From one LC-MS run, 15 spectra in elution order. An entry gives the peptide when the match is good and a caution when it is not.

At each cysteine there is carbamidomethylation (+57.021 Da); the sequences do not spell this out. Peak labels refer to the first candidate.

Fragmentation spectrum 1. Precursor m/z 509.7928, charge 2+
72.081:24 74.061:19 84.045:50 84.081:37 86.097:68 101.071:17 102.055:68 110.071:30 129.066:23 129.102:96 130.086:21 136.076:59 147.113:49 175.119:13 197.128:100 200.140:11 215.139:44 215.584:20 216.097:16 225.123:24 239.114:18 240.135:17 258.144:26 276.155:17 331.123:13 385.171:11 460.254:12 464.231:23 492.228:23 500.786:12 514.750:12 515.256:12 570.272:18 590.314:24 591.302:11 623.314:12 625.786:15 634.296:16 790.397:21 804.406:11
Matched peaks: 147.113 -> y1 | 258.144 -> b2 | 129.102 -> y1-H2O | 130.086 -> y1-NH3 | 240.135 -> b2-H2O | 102.055 -> a1 | 500.786 -> prec-H2O^2+ | 72.081 -> immonium V | 74.061 -> immonium T | 84.045 -> immonium E-H2O | 84.081 -> immonium K-NH3 | 86.097 -> immonium L/I
Plausible peptides:
1. EKELTATVK (0.40)

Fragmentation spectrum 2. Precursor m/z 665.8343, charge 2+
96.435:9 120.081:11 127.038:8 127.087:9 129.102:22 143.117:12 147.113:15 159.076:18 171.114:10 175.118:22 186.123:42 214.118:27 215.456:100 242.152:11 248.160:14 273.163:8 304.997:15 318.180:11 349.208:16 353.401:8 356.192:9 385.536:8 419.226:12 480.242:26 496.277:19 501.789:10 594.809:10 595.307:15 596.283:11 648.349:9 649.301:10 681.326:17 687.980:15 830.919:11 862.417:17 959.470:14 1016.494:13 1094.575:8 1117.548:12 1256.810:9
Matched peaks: none made
Plausible peptides: no reliable match

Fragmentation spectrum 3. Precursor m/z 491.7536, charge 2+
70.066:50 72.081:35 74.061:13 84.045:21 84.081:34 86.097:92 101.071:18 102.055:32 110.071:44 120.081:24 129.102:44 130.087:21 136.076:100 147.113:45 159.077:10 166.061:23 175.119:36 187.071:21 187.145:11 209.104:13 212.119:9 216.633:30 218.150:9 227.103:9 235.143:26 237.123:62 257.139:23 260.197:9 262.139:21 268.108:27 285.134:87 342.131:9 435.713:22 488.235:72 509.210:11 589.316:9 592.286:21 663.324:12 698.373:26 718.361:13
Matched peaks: none made
Plausible peptides: no peptide assigned

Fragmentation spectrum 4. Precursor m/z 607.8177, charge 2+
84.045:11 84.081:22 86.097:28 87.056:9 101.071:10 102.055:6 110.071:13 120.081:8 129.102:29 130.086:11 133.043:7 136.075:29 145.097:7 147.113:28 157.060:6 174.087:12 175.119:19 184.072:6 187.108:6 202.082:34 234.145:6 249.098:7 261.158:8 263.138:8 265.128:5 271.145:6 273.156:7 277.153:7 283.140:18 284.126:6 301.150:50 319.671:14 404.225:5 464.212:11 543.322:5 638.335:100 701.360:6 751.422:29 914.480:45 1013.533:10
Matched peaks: 175.119 -> y1 | 404.225 -> y4 | 271.145 -> y5^2+ | 638.335 -> y6 | 319.671 -> y6^2+ | 751.422 -> y7 | 914.480 -> y8 | 202.082 -> b2 | 301.150 -> b3 | 464.212 -> b4 | 184.072 -> b2-H2O | 283.140 -> b3-H2O | 284.126 -> b3-NH3 | 87.056 -> a1 | 174.087 -> a2 | 273.156 -> a3 | 187.108 -> internal SV | 263.138 -> internal VY | 277.153 -> internal YL | 86.097 -> immonium L/I | 110.071 -> immonium H | 136.075 -> immonium Y
Plausible peptides:
1. NSVYLPHTAGR (0.99)
Modifications: none
Explained intensity: 71%
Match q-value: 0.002

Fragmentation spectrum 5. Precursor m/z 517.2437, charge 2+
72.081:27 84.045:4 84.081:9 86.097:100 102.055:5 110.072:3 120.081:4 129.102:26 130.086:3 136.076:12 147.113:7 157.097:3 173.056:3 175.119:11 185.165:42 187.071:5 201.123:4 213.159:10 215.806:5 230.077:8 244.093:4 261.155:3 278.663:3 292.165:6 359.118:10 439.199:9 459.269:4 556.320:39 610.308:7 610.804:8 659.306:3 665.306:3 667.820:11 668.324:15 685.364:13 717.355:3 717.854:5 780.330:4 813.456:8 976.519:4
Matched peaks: 147.113 -> y1 | 261.155 -> y2 | 665.306 -> y5 | 780.330 -> y6 | 439.199 -> y7^2+ | 157.097 -> b2 | 130.086 -> y1-NH3 | 129.102 -> a2 | 72.081 -> immonium V | 84.081 -> immonium K-NH3 | 86.097 -> immonium L/I
Plausible peptides:
1. VGPDCMINK (0.85)
Modifications: only the fixed ones
Explained intensity: 43%
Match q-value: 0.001
Further peaks fit a co-eluting peptide: IVDGGEYKEPGGGIR (3+, m/z 516.27): 175.119 -> y1 | 213.159 -> b2 | 459.269 -> y5 | 556.320 -> y6 | 685.364 -> y7 | 813.456 -> y8 | 976.519 -> y9

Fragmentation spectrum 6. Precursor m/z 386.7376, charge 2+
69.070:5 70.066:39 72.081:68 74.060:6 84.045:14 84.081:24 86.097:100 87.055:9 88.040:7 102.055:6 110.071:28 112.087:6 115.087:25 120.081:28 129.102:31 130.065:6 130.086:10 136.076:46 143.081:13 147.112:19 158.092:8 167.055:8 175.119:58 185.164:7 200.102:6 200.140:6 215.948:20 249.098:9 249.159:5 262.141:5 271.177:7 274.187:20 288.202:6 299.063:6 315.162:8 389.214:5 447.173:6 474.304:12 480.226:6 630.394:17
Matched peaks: none made
Plausible peptides: no reliable match

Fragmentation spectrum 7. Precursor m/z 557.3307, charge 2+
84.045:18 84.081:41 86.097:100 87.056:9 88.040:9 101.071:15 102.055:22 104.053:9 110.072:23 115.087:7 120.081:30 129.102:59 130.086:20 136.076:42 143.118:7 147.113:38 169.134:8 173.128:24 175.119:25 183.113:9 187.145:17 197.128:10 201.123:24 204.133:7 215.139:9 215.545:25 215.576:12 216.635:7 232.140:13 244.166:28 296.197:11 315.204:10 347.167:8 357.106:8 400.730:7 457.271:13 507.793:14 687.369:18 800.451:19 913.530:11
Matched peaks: 147.113 -> y1 | 244.166 -> y2 | 315.204 -> y3 | 687.369 -> y6 | 800.451 -> y7 | 400.730 -> y7^2+ | 913.530 -> y8 | 457.271 -> y8^2+ | 507.793 -> y9^2+ | 201.123 -> b2 | 129.102 -> y1-H2O | 130.086 -> y1-NH3 | 183.113 -> b2-H2O | 296.197 -> b3-H2O | 173.128 -> a2 | 187.145 -> internal TI-CO | 197.128 -> internal TI-H2O | 215.139 -> internal TI | 84.045 -> immonium E-H2O | 84.081 -> immonium K-NH3 | 86.097 -> immonium L/I | 88.040 -> immonium D | 102.055 -> immonium E
Plausible peptides:
1. VTILDKEAPK (0.98)
Modifications: none
Explained intensity: 67%
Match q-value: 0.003

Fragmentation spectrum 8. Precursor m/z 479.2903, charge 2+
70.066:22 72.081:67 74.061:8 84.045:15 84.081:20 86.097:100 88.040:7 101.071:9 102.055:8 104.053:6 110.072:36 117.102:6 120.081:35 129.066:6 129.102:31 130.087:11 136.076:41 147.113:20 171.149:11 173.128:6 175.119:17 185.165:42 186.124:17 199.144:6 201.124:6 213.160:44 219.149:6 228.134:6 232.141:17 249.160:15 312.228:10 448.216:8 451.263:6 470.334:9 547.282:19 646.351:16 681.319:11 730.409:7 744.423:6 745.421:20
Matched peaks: 175.119 -> y1 | 232.141 -> y2 | 448.216 -> y4 | 547.282 -> y5 | 646.351 -> y6 | 745.421 -> y7 | 213.160 -> b2 | 312.228 -> b3 | 185.165 -> a2 | 171.149 -> internal VV-CO | 173.128 -> internal VT-CO | 199.144 -> internal VV | 201.124 -> internal VT | 72.081 -> immonium V | 74.061 -> immonium T | 86.097 -> immonium L/I | 88.040 -> immonium D
Plausible peptides:
1. VLVVVTDGR (0.90)
Modifications: none
Explained intensity: 54%
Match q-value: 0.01

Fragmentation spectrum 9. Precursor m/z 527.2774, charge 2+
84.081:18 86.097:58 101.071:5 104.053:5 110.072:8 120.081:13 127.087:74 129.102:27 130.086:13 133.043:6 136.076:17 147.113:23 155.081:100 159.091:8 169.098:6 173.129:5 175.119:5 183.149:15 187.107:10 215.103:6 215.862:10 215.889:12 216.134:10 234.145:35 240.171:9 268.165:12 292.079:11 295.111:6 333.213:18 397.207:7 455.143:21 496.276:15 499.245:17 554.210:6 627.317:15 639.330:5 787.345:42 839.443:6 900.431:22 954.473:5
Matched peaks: 147.113 -> y1 | 234.145 -> y2 | 397.207 -> y3 | 639.330 -> y5 | 839.443 -> y7 | 954.473 -> y8 | 215.103 -> b2 | 129.102 -> y1-H2O | 130.086 -> y1-NH3 | 216.134 -> y2-H2O | 187.107 -> a2 | 84.081 -> immonium K-NH3 | 86.097 -> immonium L/I | 136.076 -> immonium Y
Plausible peptides:
1. VDSILEYSK (0.90)
Modifications: none
Explained intensity: 34%
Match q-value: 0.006
Further peaks fit a co-eluting peptide: GPLCMYVSK (2+, m/z 527.76): 155.081 -> b2 | 268.165 -> b3 | 333.213 -> y3 | 496.276 -> y4 | 627.317 -> y5 | 787.345 -> y6 | 900.431 -> y7

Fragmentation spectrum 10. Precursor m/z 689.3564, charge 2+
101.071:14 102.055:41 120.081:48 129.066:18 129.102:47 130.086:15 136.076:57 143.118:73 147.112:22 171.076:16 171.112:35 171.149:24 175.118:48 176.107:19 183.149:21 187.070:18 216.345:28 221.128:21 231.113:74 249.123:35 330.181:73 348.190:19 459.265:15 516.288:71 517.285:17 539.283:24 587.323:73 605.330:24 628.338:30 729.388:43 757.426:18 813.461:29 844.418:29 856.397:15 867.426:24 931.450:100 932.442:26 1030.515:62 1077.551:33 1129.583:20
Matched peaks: 175.118 -> y1 | 628.338 -> y5 | 729.388 -> y6 | 844.418 -> y7 | 931.450 -> y8 | 1030.515 -> y9 | 1129.583 -> y10 | 249.123 -> b2 | 348.190 -> b3 | 231.113 -> b2-H2O | 330.181 -> b3-H2O | 516.288 -> b5-H2O | 221.128 -> a2 | 102.055 -> immonium E | 120.081 -> immonium F
Plausible peptides:
1. FTVVSDTPENLR (0.99)
Modifications: none
Explained intensity: 50%
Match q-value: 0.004

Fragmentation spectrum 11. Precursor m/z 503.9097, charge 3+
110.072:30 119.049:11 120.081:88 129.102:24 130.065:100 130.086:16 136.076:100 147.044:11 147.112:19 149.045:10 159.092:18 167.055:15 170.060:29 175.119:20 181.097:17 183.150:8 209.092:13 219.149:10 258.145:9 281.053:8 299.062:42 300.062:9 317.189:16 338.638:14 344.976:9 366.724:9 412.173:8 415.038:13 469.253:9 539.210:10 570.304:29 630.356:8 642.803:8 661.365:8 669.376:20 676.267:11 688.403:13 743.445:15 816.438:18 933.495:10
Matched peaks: 175.119 -> y1 | 469.253 -> y3 | 570.304 -> y4 | 669.376 -> y5 | 816.438 -> y6 | 642.803 -> y10^2+ | 209.092 -> b2-NH3 | 539.210 -> b5-H2O | 676.267 -> b6-H2O | 338.638 -> b6-H2O^2+ | 412.173 -> b7-H2O^2+ | 110.072 -> immonium H | 120.081 -> immonium F
Plausible peptides:
1. QPSDEHFVTFFR (0.99)
Modifications: none
Explained intensity: 33%
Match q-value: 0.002

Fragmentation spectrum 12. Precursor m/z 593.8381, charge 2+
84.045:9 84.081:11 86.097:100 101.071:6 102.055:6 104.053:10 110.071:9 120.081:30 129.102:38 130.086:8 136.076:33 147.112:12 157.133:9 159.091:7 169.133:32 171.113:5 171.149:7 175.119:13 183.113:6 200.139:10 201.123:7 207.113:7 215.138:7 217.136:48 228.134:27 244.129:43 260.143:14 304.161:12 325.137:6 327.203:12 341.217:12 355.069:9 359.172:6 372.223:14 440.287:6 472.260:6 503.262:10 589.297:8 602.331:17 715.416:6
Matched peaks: none made
Plausible peptides: unknown

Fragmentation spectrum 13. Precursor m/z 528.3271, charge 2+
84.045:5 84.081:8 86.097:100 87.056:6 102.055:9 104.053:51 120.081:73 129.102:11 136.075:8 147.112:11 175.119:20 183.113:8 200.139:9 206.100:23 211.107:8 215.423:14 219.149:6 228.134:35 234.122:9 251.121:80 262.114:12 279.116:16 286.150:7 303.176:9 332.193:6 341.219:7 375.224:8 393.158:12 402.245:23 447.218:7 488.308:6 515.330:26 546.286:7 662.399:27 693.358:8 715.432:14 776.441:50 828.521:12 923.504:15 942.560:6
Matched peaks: 147.112 -> y1 | 375.224 -> y3 | 488.308 -> y4 | 715.432 -> y7 | 828.521 -> y8 | 942.560 -> y9 | 228.134 -> b2 | 341.219 -> b3 | 129.102 -> y1-H2O | 211.107 -> b2-NH3 | 200.139 -> a2 | 84.081 -> immonium K-NH3 | 86.097 -> immonium L/I | 87.056 -> immonium N
Plausible peptides:
1. INLGGIILDK (0.85)
2. NILNIIIDK (0.10)
Modifications: none
Explained intensity: 31%
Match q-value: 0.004

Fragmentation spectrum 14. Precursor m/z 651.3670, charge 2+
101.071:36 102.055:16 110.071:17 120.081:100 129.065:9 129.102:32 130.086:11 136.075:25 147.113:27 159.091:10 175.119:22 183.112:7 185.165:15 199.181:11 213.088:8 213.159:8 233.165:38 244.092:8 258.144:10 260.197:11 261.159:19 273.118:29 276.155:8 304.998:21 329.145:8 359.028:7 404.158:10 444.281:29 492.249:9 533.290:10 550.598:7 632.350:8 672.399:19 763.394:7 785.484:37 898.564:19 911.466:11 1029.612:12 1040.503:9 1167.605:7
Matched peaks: 175.119 -> y1 | 672.399 -> y6 | 785.484 -> y7 | 898.564 -> y8 | 1029.612 -> y9 | 273.118 -> b3 | 404.158 -> b4 | 101.071 -> immonium Q | 102.055 -> immonium E
Plausible peptides:
1. SGQMILAEALLR (0.90)
Modifications: none
Explained intensity: 28%
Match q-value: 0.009

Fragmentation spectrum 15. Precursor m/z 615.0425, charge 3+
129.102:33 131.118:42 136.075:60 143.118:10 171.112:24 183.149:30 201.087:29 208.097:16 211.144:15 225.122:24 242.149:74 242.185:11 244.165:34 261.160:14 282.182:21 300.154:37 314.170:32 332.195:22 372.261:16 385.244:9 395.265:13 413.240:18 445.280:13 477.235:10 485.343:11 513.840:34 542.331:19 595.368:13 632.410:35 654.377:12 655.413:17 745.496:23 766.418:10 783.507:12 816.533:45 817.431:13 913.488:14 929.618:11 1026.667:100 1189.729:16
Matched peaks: none made
Plausible peptides: unidentified

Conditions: The protease here was trypsin. Precursors were fragmented using HCD; instrument: Q Exactive HF-X.